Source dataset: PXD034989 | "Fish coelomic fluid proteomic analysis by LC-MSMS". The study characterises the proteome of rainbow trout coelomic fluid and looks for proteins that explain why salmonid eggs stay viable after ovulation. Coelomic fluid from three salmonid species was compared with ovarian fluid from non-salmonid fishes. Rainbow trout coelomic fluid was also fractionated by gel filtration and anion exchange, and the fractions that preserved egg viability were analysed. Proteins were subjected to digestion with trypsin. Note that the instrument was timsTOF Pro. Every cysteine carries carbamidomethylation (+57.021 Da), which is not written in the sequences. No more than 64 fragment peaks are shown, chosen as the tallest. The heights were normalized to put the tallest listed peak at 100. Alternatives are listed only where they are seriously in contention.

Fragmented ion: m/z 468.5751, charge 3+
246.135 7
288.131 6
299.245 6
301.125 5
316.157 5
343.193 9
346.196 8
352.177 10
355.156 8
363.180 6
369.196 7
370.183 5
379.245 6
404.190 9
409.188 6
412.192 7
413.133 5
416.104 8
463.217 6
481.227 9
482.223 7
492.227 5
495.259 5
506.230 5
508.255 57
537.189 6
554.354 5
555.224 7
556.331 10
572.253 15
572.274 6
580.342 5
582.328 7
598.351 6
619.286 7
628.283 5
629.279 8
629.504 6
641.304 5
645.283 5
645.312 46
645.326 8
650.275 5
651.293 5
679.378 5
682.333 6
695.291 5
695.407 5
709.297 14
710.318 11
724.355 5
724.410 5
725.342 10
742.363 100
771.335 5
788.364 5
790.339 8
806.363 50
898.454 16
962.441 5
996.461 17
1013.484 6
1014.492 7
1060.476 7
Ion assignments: 409.188 (y3 +M(+15.99)SR), 572.253 (y4 +Y), 709.297 (y5 +H), 355.156 (y5^2), 806.363 (y6 +P), 962.441 (y8 +GV), 598.351 (b6), 695.407 (b7 +P), 555.224 (y4-NH3), 645.312 (y5-CH4SO), 742.363 (y6-CH4SO), 788.364 (y6-H2O), 898.454 (y8-CH4SO), 580.342 (b6-H2O), 299.245 (a3)
Suggested sequence: KVVDGVPHYM(+15.99)SR
Confidence: probable, 90%
Mods: oxidation on M10 | Formula: C61H98N18O18S | Share of listed intensity explained: 44% | Backbone bonds with an ion: 5 of 11 | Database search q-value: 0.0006 | Protein match: Zona pellucida glycoprotein d (zpd, A0A8C9Y5N5)